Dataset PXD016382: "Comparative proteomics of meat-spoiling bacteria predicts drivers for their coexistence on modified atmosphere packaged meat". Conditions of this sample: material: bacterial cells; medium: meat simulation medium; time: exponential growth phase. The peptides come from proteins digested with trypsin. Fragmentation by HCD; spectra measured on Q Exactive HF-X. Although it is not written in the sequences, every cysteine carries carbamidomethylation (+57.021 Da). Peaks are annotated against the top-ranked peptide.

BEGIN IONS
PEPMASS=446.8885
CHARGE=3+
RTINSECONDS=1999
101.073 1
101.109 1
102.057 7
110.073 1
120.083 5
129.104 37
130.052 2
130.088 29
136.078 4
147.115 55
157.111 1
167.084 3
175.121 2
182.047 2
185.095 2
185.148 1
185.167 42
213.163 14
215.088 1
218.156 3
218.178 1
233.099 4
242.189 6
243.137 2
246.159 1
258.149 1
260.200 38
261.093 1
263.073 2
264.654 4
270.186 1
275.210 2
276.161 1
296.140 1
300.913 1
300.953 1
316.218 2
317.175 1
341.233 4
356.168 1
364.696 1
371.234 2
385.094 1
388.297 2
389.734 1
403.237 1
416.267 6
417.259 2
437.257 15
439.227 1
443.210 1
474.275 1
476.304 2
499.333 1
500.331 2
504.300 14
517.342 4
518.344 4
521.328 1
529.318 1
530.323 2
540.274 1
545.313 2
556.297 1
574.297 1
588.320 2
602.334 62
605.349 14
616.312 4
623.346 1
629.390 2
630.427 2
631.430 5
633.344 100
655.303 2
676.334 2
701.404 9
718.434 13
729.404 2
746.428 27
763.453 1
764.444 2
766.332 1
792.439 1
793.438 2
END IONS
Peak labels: 147.115 -> y1 | 129.104 -> y1-H2O | 130.088 -> y1-NH3 | 102.057 -> imm(E) | 120.083 -> imm(F) | 136.078 -> imm(Y) | 655.303 -> y5 | 556.297 -> b5 | 110.073 -> imm(H) | 443.210 -> b4 | 258.149 -> y2-H2O | 766.332 -> y6-NH3 | 101.073 -> imm(Q) | 276.161 -> y2 | 439.227 -> y3 | 101.109 -> imm(K) | 540.274 -> y4 | 296.140 -> b3
Rank 1: TGHFIQDTYEK (confident, 99%)
Modifications: none
Share of listed intensity explained: 25%
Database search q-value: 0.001
Protein: TetR/AcrR family transcriptional regulator (RAK27_06385, A0AAW9JNT0)
Protein's organism: Carnobacterium maltaromaticum
Neutral mass: 1337.644 Da
Residues whose order the peaks leave open: T1-H3